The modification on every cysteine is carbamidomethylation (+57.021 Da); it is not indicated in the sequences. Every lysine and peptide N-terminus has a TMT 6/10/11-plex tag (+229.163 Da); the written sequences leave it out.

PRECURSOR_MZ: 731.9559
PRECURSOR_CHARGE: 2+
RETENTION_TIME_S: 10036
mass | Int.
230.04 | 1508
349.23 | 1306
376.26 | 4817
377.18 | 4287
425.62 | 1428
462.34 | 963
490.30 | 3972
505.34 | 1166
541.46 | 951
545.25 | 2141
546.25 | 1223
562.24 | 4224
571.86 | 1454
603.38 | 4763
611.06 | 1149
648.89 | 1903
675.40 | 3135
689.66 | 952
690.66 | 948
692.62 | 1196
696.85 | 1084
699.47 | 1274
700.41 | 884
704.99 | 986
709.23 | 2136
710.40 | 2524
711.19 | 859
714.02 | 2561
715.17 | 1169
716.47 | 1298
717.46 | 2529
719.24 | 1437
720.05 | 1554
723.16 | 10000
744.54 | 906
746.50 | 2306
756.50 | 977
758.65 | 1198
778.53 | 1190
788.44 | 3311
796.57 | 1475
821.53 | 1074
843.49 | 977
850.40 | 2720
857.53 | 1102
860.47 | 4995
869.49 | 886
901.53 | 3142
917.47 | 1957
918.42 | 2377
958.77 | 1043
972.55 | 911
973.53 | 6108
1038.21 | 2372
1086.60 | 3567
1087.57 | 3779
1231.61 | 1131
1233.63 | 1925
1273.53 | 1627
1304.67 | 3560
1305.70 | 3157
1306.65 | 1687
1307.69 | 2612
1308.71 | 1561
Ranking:
1. FILNALGEK	very strong
PTMs: only the fixed ones; Precursor mass error: +0.8 ppm; Explained intensity: 49%; Protein match: Valine--tRNA ligase, mitochondrial (VARS2, Q5ST30)
Assignments: 349.23 a1+; 376.26 y1+; 462.34 a2+; 490.30 b2+; 505.34 y2+; 545.25 y3-NH3+; 562.24 y3+; 603.38 b3+; 675.40 y4+; 699.47 b4-H2O+; 717.46 b4+; 723.16 precursor-H2O++; 746.50 y5+; 788.44 b5+; 843.49 y6-NH3+; 860.47 y6+; 901.53 b6+; 973.53 y7+; 1086.60 y8+; 1087.57 b8+

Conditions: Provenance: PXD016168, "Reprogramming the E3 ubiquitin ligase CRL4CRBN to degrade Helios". Sample species: Homo sapiens. The sample: run type: fraction series; strain: Jurkat; material: cells; health: T-cell acute lymphoblastic leukemia cell line; time: 4 hours; tmt channels: vehicle (DMSO) x3, ALV1 1 µM, ALV2 1 µM; fraction: 2. The peptides come from proteins digested with trypsin. Measured on Orbitrap Fusion Lumos (CID). Fragment masses are of low resolution, good to about 0.5 m/z.